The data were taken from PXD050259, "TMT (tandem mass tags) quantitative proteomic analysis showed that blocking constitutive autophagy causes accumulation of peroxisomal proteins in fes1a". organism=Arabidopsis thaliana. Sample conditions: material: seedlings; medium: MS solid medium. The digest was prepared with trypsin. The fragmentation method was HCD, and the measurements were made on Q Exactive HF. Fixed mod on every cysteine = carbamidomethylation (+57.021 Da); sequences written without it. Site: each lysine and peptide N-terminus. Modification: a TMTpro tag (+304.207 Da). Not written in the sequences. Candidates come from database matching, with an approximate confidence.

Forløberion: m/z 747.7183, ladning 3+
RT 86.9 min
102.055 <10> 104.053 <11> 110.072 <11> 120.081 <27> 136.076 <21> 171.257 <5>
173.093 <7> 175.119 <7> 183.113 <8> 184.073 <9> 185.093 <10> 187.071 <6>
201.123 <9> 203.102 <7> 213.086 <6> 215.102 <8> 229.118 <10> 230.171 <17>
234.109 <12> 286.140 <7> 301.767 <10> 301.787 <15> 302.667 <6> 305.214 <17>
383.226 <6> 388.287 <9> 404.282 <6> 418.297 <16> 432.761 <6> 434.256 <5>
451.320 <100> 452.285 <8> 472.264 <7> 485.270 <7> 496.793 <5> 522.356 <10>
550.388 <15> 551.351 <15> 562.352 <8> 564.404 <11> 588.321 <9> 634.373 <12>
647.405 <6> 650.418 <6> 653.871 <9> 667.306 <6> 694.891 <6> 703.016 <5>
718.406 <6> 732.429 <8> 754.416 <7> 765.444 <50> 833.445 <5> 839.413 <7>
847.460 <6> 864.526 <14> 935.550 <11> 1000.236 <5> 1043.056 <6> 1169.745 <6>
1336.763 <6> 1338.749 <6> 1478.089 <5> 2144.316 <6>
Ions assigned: b4 at 765.44 | imm. F at 120.08 | cleaved tag at 305.21 | b2 at 551.35 | b5 at 864.53 | y2 at 234.11 | b6 at 935.55 | imm. E at 102.06 | b1 at 452.29 | int. DVA at 286.14 | b3 at 650.42
Proposed peptide: FVVDVAGSNLVEEAATTTN [0.90]
PTMs: only the fixed ones | Elemental formula: C91[13C]7H158N22[15N]2O35 | Share of listed intensity explained: 25% | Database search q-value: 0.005 | Measured neutral mass: 2240.133 Da